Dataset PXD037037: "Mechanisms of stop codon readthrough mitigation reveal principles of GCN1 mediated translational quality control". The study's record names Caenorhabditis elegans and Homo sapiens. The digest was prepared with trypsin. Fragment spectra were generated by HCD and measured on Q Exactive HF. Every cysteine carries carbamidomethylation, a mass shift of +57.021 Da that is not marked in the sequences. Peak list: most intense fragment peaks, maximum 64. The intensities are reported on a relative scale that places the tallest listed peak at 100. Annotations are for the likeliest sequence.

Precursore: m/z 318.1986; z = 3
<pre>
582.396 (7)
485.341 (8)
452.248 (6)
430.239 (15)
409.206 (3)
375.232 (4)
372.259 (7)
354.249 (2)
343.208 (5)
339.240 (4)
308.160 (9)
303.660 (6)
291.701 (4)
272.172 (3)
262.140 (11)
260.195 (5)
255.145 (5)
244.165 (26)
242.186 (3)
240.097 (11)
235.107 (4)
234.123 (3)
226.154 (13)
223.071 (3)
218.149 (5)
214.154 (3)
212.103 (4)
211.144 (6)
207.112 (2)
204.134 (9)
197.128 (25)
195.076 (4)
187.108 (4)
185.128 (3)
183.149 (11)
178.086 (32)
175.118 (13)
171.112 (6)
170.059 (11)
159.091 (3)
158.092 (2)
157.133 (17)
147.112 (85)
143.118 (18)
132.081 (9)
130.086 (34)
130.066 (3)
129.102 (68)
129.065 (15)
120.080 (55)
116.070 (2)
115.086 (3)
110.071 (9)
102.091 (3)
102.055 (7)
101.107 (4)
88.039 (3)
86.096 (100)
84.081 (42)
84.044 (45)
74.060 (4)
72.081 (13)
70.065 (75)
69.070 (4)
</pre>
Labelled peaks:
| m/z | ion |
|---|---|
| 147.112 | y1 +K |
| 74.060 | y1^2 |
| 244.165 | y2 +P |
| 372.259 | y3 +K |
| 485.341 | y4 +L |
| 582.396 | y5 +P |
| 291.701 | y5^2 |
| 129.102 | y1-18 |
| 130.086 | y1-17 |
| 226.154 | y2-18 |
| 354.249 | y3-18 |
| 240.097 | b2-18 |
| 102.055 | a1 |
| 339.240 | internal PLK |
| 70.065 | imm P |
| 84.044 | imm E-18 |
| 84.081 | imm K-17 |
| 86.096 | imm L/I |
| 101.107 | imm K |
Top hit: EQIPLKPK 0.98
PTMs: none
Chemical formula: C44H77N11O12
Calculated monoisotopic mass: 951.5753 Da
Share of listed intensity explained: 59%
Cleavages seen: 5 of 7
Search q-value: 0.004
Source protein: Translation initiation factor IF-2, mitochondrial (MTIF2, P46199)
Location: 499-506
Species: Homo sapiens